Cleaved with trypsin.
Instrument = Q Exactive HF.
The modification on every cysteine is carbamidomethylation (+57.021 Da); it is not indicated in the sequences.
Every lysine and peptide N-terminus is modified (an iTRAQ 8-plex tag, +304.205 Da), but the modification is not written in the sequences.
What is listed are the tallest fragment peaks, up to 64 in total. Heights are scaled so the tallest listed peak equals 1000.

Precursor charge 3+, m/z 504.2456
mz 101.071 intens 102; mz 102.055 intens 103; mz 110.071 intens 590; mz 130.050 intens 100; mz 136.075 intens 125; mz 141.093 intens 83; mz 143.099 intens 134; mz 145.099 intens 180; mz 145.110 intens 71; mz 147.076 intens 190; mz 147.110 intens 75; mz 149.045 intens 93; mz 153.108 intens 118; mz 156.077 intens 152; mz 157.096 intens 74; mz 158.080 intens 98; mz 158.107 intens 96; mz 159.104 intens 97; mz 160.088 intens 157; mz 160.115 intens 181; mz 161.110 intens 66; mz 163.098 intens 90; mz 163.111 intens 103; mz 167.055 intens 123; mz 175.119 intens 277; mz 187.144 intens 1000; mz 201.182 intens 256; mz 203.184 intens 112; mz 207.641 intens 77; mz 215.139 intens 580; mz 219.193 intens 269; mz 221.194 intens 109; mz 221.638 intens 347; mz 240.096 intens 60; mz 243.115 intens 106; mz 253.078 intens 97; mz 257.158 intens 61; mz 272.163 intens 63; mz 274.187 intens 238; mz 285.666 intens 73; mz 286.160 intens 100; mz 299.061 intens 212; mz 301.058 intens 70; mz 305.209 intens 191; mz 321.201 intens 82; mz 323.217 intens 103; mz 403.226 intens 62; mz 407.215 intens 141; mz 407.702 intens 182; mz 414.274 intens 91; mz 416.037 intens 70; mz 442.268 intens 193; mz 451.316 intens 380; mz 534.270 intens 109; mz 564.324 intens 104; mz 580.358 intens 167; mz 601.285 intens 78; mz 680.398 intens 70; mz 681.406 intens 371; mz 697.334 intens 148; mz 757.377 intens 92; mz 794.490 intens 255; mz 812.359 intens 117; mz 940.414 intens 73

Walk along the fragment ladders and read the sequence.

The precursor at m/z 504.2456 with charge 3+ has a neutral mass of 1509.715 Da.

y fragments, read from the C-terminus, starting with one water and one proton (19.018):
y1 175.119: +156.101 = R
y2 274.187: +99.068 = V
y3 403.226: +129.039 = E
y4 534.270: +131.044 = M
y5 697.334: +163.064 = Y
y6 812.359: +115.025 = D
y7 940.414: +128.055 = Q
Interval from the last y ion to the full peptide (MH+): 570.31 = a gap that may be E + H, after taking off the terminal +304.21 (this step gives no order)

What the steps support is (570.31 Da)QDYMEVR; they leave the rest open.

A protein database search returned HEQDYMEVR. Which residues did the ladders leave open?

570.31: [iTRAQ8plex]-HE, 570.307 by calculation
Calculated mass 1509.719 Da; observed 1509.715 Da.

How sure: 0.99
Peak labels:
- y1+, 175.119
- y2+, 274.187
- y3+, 403.226
- y4+, 534.270
- y5+, 697.334
- y6+, 812.359
- y7+, 940.414
- b1+, 442.268
- b1++, 221.638
- b2++, 286.160
- b4++, 407.702
- y2-NH3+, 257.158
- a1+, 414.274
- Q immonium, 101.071
- E immonium, 102.055
- H immonium, 110.071
- Y immonium, 136.075
- intact tag, 305.209